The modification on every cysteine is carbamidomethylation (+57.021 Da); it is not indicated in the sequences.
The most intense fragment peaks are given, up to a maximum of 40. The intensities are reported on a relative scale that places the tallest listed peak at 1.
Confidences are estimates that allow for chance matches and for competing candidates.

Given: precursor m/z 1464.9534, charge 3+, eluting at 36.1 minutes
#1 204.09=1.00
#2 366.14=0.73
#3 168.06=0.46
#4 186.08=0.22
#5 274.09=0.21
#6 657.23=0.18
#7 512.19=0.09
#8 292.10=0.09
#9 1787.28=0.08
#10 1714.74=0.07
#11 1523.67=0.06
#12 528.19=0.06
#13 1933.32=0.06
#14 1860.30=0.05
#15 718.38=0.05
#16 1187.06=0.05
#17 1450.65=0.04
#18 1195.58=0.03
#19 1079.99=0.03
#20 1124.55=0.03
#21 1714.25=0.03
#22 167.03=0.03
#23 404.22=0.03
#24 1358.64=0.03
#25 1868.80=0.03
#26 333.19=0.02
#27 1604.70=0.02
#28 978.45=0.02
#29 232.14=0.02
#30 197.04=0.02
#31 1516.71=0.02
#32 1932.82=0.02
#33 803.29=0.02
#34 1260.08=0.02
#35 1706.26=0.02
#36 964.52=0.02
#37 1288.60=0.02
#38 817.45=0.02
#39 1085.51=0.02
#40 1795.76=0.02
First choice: ITPNNN(HexNAc4Hex6Fuc1NeuAc1)GTYACFVSNLATGR with an M+1 precursor
ID confidence: very likely, 90%
PTMs: an N-glycan of composition HexNAc4Hex6Fuc1NeuAc1 on N6; Formula: C177H283N33O93S; Calculated mass: 4390.8151 Da; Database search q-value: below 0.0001
Ions assigned:
#1 204.09=1.00 <HexNAc oxonium>
#2 366.14=0.73 <HexHexNAc oxonium>
#3 168.06=0.46 <HexNAc-2H2O oxonium>
#4 186.08=0.22 <HexNAc-H2O oxonium>
#5 274.09=0.21 <NeuAc-H2O oxonium>
#6 657.23=0.18 <HexHexNAcNeuAc oxonium>
#7 512.19=0.09 <HexHexNAcFuc oxonium>
#8 292.10=0.09 <NeuAc oxonium>
#9 1787.28=0.08 <?>
#10 1714.74=0.07 <?>
#11 1523.67=0.06 <?>
#12 528.19=0.06 <Hex2HexNAc oxonium>
#13 1933.32=0.06 <?>
#14 1860.30=0.05 <?>
#15 718.38=0.05 <y7>
#16 1187.06=0.05 <Y1 2+>
#17 1450.65=0.04 <Y4 2+>
#18 1195.58=0.03 <y11>
#19 1079.99=0.03 <?>
#20 1124.55=0.03 <y10>
#21 1714.25=0.03 <?>
#22 167.03=0.03 <?>
#23 404.22=0.03 <y4>
#24 1358.64=0.03 <y12>
#25 1868.80=0.03 <?>
#26 333.19=0.02 <y3>
#27 1604.70=0.02 <?>
#28 978.45=0.02 <y18 2+>
#29 232.14=0.02 <y2>
#30 197.04=0.02 <?>
#31 1516.71=0.02 <y14>
#32 1932.82=0.02 <?>
#33 803.29=0.02 <?>
#34 1260.08=0.02 <Y1+Fuc 2+>
#35 1706.26=0.02 <?>
#36 964.52=0.02 <y9>
#37 1288.60=0.02 <Y2 2+>
#38 817.45=0.02 <y8>
#39 1085.51=0.02 <Y0 2+>
#40 1795.76=0.02 <?>

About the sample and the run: Enzymatic digestion was performed using trypsin. Fragmentation | HCD.